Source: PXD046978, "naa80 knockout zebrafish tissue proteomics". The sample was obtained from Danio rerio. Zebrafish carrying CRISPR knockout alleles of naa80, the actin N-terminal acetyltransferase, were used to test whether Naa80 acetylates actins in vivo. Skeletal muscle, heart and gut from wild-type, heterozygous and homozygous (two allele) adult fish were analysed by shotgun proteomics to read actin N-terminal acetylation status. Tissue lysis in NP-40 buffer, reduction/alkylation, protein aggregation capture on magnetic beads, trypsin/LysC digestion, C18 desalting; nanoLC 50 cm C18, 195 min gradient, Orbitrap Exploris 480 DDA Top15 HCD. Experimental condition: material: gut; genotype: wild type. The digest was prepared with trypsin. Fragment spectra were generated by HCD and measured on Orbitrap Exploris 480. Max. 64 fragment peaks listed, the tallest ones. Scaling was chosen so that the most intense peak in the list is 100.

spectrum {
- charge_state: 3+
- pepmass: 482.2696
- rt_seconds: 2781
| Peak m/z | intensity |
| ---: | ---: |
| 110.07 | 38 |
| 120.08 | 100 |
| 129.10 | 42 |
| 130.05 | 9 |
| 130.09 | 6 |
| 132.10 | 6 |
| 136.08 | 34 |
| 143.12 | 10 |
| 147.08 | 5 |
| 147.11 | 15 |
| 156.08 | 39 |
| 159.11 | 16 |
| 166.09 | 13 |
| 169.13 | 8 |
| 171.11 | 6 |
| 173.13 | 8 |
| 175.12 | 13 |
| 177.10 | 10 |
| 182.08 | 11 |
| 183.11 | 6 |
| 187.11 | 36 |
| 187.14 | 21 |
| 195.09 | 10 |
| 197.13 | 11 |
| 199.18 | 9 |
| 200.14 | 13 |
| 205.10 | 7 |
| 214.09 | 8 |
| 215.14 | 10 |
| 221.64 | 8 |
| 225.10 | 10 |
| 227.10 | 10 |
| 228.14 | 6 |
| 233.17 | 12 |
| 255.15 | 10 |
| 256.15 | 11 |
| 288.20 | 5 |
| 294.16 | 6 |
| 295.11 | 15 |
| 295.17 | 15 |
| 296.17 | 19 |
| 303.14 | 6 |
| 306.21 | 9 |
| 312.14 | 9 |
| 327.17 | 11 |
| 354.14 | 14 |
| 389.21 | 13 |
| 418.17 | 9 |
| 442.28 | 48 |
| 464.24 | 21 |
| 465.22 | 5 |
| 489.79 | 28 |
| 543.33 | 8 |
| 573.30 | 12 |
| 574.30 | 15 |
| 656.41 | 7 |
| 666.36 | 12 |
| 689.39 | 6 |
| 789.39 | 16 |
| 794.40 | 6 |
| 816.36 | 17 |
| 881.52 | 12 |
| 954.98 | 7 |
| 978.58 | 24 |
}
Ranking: {"ITDHPPQLTPGIR": "secure"}
Mods: none | Molecular formula: C64H105N19O19 | Monoisotopic mass: 1443.7834 Da | Mass error: +2.5 ppm | Matched intensity: 29% | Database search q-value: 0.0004 | Peptide ends: one end was not made by the enzyme | Order not fixed by the main ion series: D3-H4, P6-Q7, P10-G11
Ion assignments: 175.12 [y1]; 288.20 [y2]; 442.28 [y4]; 221.64 [y4^2]; 543.33 [y5]; 656.41 [y6]; 881.52 [y8]; 978.58 [y9]; 489.79 [y9^2]; 666.36 [y12^2]; 215.14 [b2]; 789.39 [b7]; 197.13 [b2-H2O]; 187.14 [a2]; 354.14 [int(TDH)]; 110.07 [imm(H)]